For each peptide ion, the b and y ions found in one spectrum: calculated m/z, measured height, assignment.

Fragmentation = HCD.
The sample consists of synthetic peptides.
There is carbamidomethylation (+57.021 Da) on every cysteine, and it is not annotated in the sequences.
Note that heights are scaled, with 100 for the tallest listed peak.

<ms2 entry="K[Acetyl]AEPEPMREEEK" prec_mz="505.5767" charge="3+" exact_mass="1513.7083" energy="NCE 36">
<moz>147.113 242.150 276.155 371.193 405.198 459.721 468.245 524.242 534.241 572.769 597.288 637.290 672.809 690.342 821.382 918.435 1047.478 1144.530</moz>
<rel_int>19.0 39.0 13.0 33.0 2.0 49.0 2.0 4.0 2.0 61.0 2.0 5.0 7.0 5.0 5.0 100.0 11.0 23.0</rel_int>
<ion>"y1" "b2" "y2" "b3" "y3" "y7(2+)" "b4" "y8(2+)" "y4" "y9(2+)" "b5" "y10(2+)" "y11(2+)" "y5" "y6" "y7" "y8" "y9"</ion>
</ms2>

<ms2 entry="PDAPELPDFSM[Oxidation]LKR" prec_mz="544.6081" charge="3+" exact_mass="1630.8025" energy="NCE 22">
<moz>213.087 284.124 399.221 505.260 510.219 561.802 623.304 626.324 650.365 674.850 710.369 767.882 835.383 1009.514</moz>
<rel_int>29.4 38.2 20.6 29.4 8.8 8.8 14.7 5.9 2.9 100.0 47.1 29.4 5.9 11.8</rel_int>
<ion>"b2" "b3" "y6(2+)" "y8(2+)" "b5" "y9(2+)" "b6" "y10(2+)" "y5" "y11(2+)" "y12(2+)" "y13(2+)" "b8" "y8"</ion>
</ms2>

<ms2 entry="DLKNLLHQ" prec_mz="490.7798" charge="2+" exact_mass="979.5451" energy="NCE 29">
<moz>147.076 229.118 284.135 357.213 376.724 397.219 417.745 433.266 471.256 510.303 584.340 624.346 697.424 752.441 834.483</moz>
<rel_int>44.0 78.6 50.0 4.8 84.5 16.7 79.8 100.0 7.1 13.1 11.9 53.6 29.8 32.2 10.7</rel_int>
<ion>"y1" "b2" "y2" "b3" "y6(2+)" "y3" "b7(2+)" "y7(2+)" "b4" "y4" "b5" "y5" "b6" "y6" "b7"</ion>
</ms2>

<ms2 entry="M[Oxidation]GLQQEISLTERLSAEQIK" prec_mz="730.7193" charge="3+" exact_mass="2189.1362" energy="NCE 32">
<moz>147.113 205.064 260.197 318.148 446.207 517.298 587.825 588.335 644.367 675.367 687.883 744.425 808.946 872.976 937.005 944.552 993.547 1022.058 1117.556 1174.643 1287.727 1374.759 1487.843</moz>
<rel_int>54.0 65.0 28.0 100.0 17.0 7.0 16.0 17.0 18.0 15.0 75.0 45.0 79.0 77.0 70.0 7.0 9.0 22.0 9.0 16.0 8.0 30.0 12.0</rel_int>
<ion>"y1" "b2" "y2" "b3" "b4" "y4" "y10(2+)" "y5" "y11(2+)" "y6" "y12(2+)" "y13(2+)" "y14(2+)" "y15(2+)" "y16(2+)" "y8" "y17(2+)" "y18(2+)" "b10" "y10" "y11" "y12" "y13"</ion>
</ms2>

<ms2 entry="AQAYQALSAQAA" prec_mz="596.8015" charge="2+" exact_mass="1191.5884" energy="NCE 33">
<moz>136.074 161.092 200.103 271.140 289.151 360.188 434.203 447.220 562.262 633.299 746.383 833.415 904.452</moz>
<rel_int>37.0 50.0 100.0 73.0 15.0 5.0 27.0 9.0 14.0 33.0 16.0 14.0 13.0</rel_int>
<ion>"Imm-Y" "y2" "b2" "b3" "y3" "y4" "b4" "y5" "b5" "b6" "b7" "b8" "b9"</ion>
</ms2>

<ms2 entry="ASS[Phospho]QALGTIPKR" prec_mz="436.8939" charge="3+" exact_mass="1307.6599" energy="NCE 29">
<moz>159.076 175.119 200.637 257.179 303.214 307.703 326.075 392.756 400.267 428.274 454.133 492.303 513.351 525.170 575.803 614.398 619.319 671.420 784.504 855.541</moz>
<rel_int>12.0 13.0 16.0 2.0 4.0 2.0 1.0 21.0 100.0 28.0 2.0 2.0 13.0 5.0 2.0 11.0 2.0 61.0 23.0 9.0</rel_int>
<ion>"b2" "y1" "y3(2+)" "y4(2+)" "y2" "y5(2+)" "b3" "y7(2+)" "y3" "y8(2+)" "b4" "y9(2+)" "y4" "b5" "y10(2+)" "y5" "y11(2+)" "y6" "y7" "y8"</ion>
</ms2>

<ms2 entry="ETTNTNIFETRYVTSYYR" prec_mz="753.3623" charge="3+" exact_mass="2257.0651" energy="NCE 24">
<moz>231.098 604.807 669.328 689.325 742.862 788.394 799.404 856.426 906.949 963.971 1014.495</moz>
<rel_int>8.0 20.0 28.0 16.0 100.0 4.0 36.0 56.0 52.0 36.0 56.0</rel_int>
<ion>"b2" "y9(2+)" "y10(2+)" "y5" "y11(2+)" "y6" "y12(2+)" "y13(2+)" "y14(2+)" "y15(2+)" "y16(2+)"</ion>
</ms2>

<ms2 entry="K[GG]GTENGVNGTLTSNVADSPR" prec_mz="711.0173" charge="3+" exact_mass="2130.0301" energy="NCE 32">
<moz>175.119 359.204 474.231 486.231 530.257 545.268 644.336 701.321 758.379 800.390 845.411 914.433 946.459 1059.543 1072.502 1217.612 1331.655</moz>
<rel_int>8.0 45.0 19.0 7.0 11.0 70.0 29.0 23.0 38.0 26.0 61.0 11.0 100.0 31.0 10.0 11.0 8.0</rel_int>
<ion>"y1" "y3" "y4" "b9(2+)" "b4" "y5" "y6" "b6" "y7" "b7" "y8" "b8" "y9" "y10" "b10" "y12" "y13"</ion>
</ms2>

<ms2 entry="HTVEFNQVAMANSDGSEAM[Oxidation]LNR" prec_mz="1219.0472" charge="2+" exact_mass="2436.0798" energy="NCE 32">
<moz>175.119 239.114 289.162 338.182 402.246 467.225 614.293 620.318 728.336 856.395 893.415 955.463 1026.500 1095.474 1157.541 1209.516 1228.578 1280.554 1342.621 1411.594 1482.631 1581.700</moz>
<rel_int>17.0 100.0 10.0 23.0 10.0 38.0 24.0 13.0 27.0 48.0 44.0 50.0 33.0 16.0 21.0 13.0 11.0 28.0 17.0 23.0 51.0 15.0</rel_int>
<ion>"y1" "b2" "y2" "b3" "y3" "b4" "b5" "y5" "b6" "b7" "y8" "b8" "b9" "y10" "b10" "y11" "b11" "y12" "b12" "y13" "y14" "y15"</ion>
</ms2>

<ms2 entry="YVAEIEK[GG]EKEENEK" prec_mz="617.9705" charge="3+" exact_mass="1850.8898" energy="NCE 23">
<moz>263.139 334.176 463.219 638.804 695.346 759.868 795.386 844.921</moz>
<rel_int>15.0 2.0 1.0 3.0 6.0 9.0 100.0 7.0</rel_int>
<ion>"b2" "b3" "b4" "y9(2+)" "y10(2+)" "y11(2+)" "y12(2+)" "y13(2+)"</ion>
</ms2>

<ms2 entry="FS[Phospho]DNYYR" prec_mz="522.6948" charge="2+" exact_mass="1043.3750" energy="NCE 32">
<moz>175.119 315.074 338.182 501.246 615.289 730.315 897.314</moz>
<rel_int>42.0 4.0 38.0 36.0 100.0 36.0 10.0</rel_int>
<ion>"y1" "b2" "y2" "y3" "y4" "y5" "y6"</ion>
</ms2>